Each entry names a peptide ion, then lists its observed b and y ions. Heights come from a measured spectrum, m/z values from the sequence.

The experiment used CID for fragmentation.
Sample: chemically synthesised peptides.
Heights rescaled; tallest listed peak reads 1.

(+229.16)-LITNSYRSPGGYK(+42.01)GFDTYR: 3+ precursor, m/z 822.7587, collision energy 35
(338.182 0.01) y2;(343.254 0.08) b1;(439.230 0.32) y3;(456.338 0.07) b2;(539.316 0.10) b7^2
(554.257 0.02) y4;(557.386 0.03) b3;(574.772 0.02) y9^2;(582.832 0.06) b8^2;(651.809 0.07) y11^2
(659.869 0.02) b10^2;(671.429 0.05) b4;(688.380 0.03) b11^2;(695.325 0.01) y12^2;(701.325 0.01) y5
(758.347 0.14) y6;(769.912 0.04) b12^2;(773.376 0.02) y13^2;(854.908 0.17) y14^2;(883.475 0.08) b14^2
(898.424 0.02) y15^2;(921.524 0.04) b6;(928.452 0.05) y7;(955.445 0.04) y16^2;(957.010 0.06) b15^2
(1005.969 0.22) y17^2;(1014.523 1.00) b16^2;(1062.511 0.27) y18^2;(1065.047 0.08) b17^2;(1077.625 0.02) b7
(1091.516 0.02) y8;(1146.578 0.08) b18^2;(1148.537 0.05) y9;(1164.657 0.02) b8;(1205.559 0.03) y10
(1302.611 0.11) y11;(1389.643 0.05) y12;(1538.816 0.01) b12

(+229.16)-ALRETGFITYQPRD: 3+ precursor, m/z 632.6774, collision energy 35
(285.700 0.09) b3^2;(290.146 0.03) y2;(301.207 0.09) b1;(350.221 0.09) b4^2;(387.199 0.17) y3
(390.188 0.03) y6^2;(400.745 0.11) b5^2;(414.291 0.09) b2;(429.256 0.11) b6^2;(446.730 0.09) y7^2
(502.790 0.37) b7^2;(515.257 0.31) y4;(520.264 0.03) y8^2;(559.332 0.40) b8^2;(570.393 0.17) b3
(599.299 0.54) y10^2;(609.856 0.66) b9^2;(663.820 0.14) y11^2;(678.321 0.34) y5;(691.388 0.31) b10^2
(699.435 0.17) b4;(741.870 0.20) y12^2;(755.417 1.00) b11^2;(779.368 0.54) y6;(798.412 0.14) y13^2
(800.483 0.03) b5;(803.943 0.09) b12^2;(857.504 0.03) b6;(892.452 0.20) y7;(1004.573 0.09) b7
(1039.521 0.03) y8;(1096.542 0.06) y9;(1117.657 0.03) b8;(1197.590 0.06) y10;(1381.768 0.03) b10

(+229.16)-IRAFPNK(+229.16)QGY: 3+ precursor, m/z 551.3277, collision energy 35
(182.081 0.30) y1;(239.103 0.20) y2;(250.181 0.60) b2^2;(285.700 0.50) b3^2;(343.254 0.20) b1
(359.234 0.50) b4^2;(367.161 0.10) y3;(407.760 0.20) b5^2;(419.735 0.90) y5^2;(464.782 0.60) b6^2
(468.261 1.00) y6^2;(499.355 0.20) b2;(541.795 0.10) y7^2;(570.393 0.20) b3;(643.411 0.50) b7^2
(655.364 0.20) y9^2;(707.440 0.40) b8^2;(717.461 0.50) b4;(724.419 0.60) y4;(735.951 0.20) b9^2
(838.462 0.30) y5;(928.557 0.20) b6;(935.515 0.80) y6;(1082.583 0.20) y7;(1153.620 0.10) y8

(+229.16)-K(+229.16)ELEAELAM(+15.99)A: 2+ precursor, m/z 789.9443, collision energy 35
(237.090 0.01) y2;(308.127 0.01) y3;(515.321 0.04) b5^2;(579.842 0.24) b6^2;(587.428 0.02) b1
(636.384 0.48) b7^2;(671.903 1.00) b8^2;(716.471 0.03) b2;(745.420 0.37) b9^2;(829.555 0.02) b3
(958.597 0.05) b4;(1029.635 0.04) b5;(1158.677 0.08) b6;(1271.761 0.08) b7;(1342.798 0.08) b8

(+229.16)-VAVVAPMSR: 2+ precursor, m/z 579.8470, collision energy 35
(175.119 0.06) y1;(245.626 0.05) y4^2;(262.151 0.02) y2;(329.239 0.45) b1;(330.679 0.04) y6^2
(400.276 0.42) b2;(490.244 0.20) y4;(499.344 0.48) b3;(561.281 0.27) y5;(598.413 0.43) b4
(660.350 0.42) y6;(669.450 0.77) b5;(759.418 0.35) y7;(766.502 0.02) b6;(830.455 1.00) y8
(897.543 0.13) b7;(984.575 0.11) b8

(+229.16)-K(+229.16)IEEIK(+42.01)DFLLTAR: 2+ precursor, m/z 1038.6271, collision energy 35
(347.204 0.02) y3;(460.288 0.02) y4;(559.832 0.05) y9^2;(573.372 0.02) y5;(587.428 0.27) b1
(621.397 0.06) b6^2;(678.911 0.63) b7^2;(700.512 0.10) b2;(720.440 1.00) y6;(752.445 0.29) b8^2
(808.987 0.37) b9^2;(829.555 0.21) b3;(835.467 0.08) y7;(865.529 0.12) b10^2;(916.053 0.03) b11^2
(951.571 0.10) b12^2;(958.597 0.27) b4;(1005.573 0.17) y8;(1071.681 0.12) b5;(1118.657 0.18) y9
(1241.787 0.11) b6;(1247.699 0.17) y10;(1356.814 0.87) b7;(1376.742 0.16) y11;(1489.826 0.24) y12
(1503.882 0.05) b8;(1616.966 0.06) b9;(1730.050 0.05) b10;(1831.098 0.01) b11;(1902.135 0.05) b12

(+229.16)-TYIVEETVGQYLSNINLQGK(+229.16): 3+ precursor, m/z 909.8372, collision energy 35
(376.276 0.93) y1;(433.297 0.36) y2;(551.825 0.07) y8^2;(561.356 0.36) y3;(607.365 0.07) b3
(608.367 0.07) y9^2;(674.440 0.71) y4;(689.898 0.29) y10^2;(706.434 0.14) b4;(753.927 0.07) y11^2
(782.438 0.14) y12^2;(788.483 0.79) y5;(831.972 0.29) y13^2;(835.476 0.43) b5;(882.496 1.00) y14^2
(901.567 0.29) y6;(947.018 0.14) y15^2;(964.519 0.14) b6;(1015.610 0.36) y7;(1061.073 0.14) y17^2
(1065.567 0.14) b7;(1102.642 0.43) y8;(1117.615 0.14) y18^2;(1164.635 0.14) b8;(1215.726 0.14) y9
(1221.656 0.43) b9;(1349.715 0.07) b10;(1378.789 0.07) y10;(1662.938 0.50) y13

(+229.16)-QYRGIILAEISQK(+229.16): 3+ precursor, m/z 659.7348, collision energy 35
(339.200 0.01) b3^2;(358.229 0.05) b1;(367.711 0.04) b4^2;(376.276 0.27) y1;(417.250 0.01) y5^2
(424.253 0.03) b5^2;(480.795 0.08) b6^2;(504.334 0.18) y2;(509.311 0.07) y7^2;(521.292 0.10) b2
(537.337 0.15) b7^2;(565.853 0.03) y8^2;(572.856 0.22) b8^2;(591.366 0.44) y3;(622.395 0.10) y9^2
(637.377 1.00) b9^2;(650.906 0.36) y10^2;(677.393 0.02) b3;(693.919 0.17) b10^2;(704.450 0.16) y4
(734.415 0.01) b4;(737.435 0.18) b11^2;(801.464 0.10) b12^2;(810.488 0.09) y12^2;(833.493 0.08) y5
(847.499 0.06) b5;(904.530 0.08) y6;(960.583 0.07) b6;(1017.614 0.02) y7;(1073.667 0.03) b7
(1144.704 0.04) b8;(1273.747 0.05) b9

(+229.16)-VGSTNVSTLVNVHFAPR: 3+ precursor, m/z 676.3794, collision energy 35
(272.172 0.16) y2;(314.172 0.15) y5^2;(329.239 0.04) b1;(343.209 0.49) y3;(363.706 0.06) y6^2
(386.260 0.04) b2;(420.727 0.16) y7^2;(470.262 0.33) y8^2;(473.292 0.38) b3;(490.277 0.62) y4
(526.804 0.30) y9^2;(574.340 0.09) b4;(577.327 0.30) y10^2;(620.844 0.17) y11^2;(627.336 1.00) y5
(688.383 0.67) b5;(726.405 0.28) y6;(727.399 0.15) y13^2;(769.430 0.56) b13^2;(777.923 0.04) y14^2
(787.451 0.37) b6;(821.439 0.04) y15^2;(840.448 0.99) y7;(842.965 0.47) b14^2;(849.950 0.14) y16^2
(874.483 0.15) b7;(878.483 0.64) b15^2;(927.010 0.09) b16^2;(939.516 0.65) y8;(975.531 0.29) b8
(1052.600 0.18) y9;(1088.615 0.17) b9;(1153.648 0.09) y10;(1187.683 0.08) b10;(1240.680 0.09) y11
(1301.726 0.07) b11;(1400.795 0.09) b12

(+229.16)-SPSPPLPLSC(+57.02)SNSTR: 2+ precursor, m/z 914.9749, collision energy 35
(317.202 0.28) b1;(414.255 0.01) b2;(477.242 0.02) y4;(501.287 0.38) b3;(511.240 0.04) y9^2
(564.274 0.05) y5;(567.782 0.04) y10^2;(598.340 0.01) b4;(616.309 0.01) y11^2;(664.835 0.97) y12^2
(695.393 0.01) b5;(708.351 0.02) y13^2;(724.304 0.06) y6;(756.877 0.09) y14^2;(808.477 0.45) b6
(811.336 0.12) y7;(905.529 0.25) b7;(924.420 0.02) y8;(1018.613 0.10) b8;(1021.473 0.70) y9
(1105.646 0.04) b9;(1134.557 0.04) y10;(1231.610 0.20) y11;(1265.676 0.02) b10;(1328.663 0.72) y12
(1352.708 0.02) b11;(1415.695 0.08) y13;(1466.751 0.02) b12;(1512.748 1.00) y14;(1553.783 0.02) b13
(1654.831 0.06) b14

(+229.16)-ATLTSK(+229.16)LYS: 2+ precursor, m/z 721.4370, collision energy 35
(301.207 0.09) b1;(402.255 0.08) b2;(515.339 0.09) b3;(530.842 0.24) b6^2;(571.337 0.02) y8^2
(587.384 0.74) b7^2;(616.387 0.10) b4;(668.916 1.00) b8^2;(703.419 0.12) b5;(739.455 0.04) y4
(826.487 0.10) y5;(927.535 0.15) y6;(1040.619 0.09) y7;(1141.667 0.13) y8

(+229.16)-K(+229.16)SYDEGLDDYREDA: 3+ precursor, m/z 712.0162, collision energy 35
(294.218 0.01) b1^2;(337.734 0.02) b2^2;(419.265 0.04) b3^2;(476.779 0.75) b4^2;(527.228 0.03) y9^2
(541.300 0.09) b5^2;(569.811 0.06) b6^2;(587.428 0.02) b1;(591.749 0.01) y10^2;(626.353 0.06) b7^2
(653.289 0.71) y5;(674.460 0.01) b2;(683.866 0.22) b8^2;(741.380 1.00) b9^2;(768.316 0.11) y6
(822.911 0.04) b10^2;(883.343 0.03) y7;(952.550 0.02) b4;(1053.448 0.05) y9;(1182.491 0.08) y10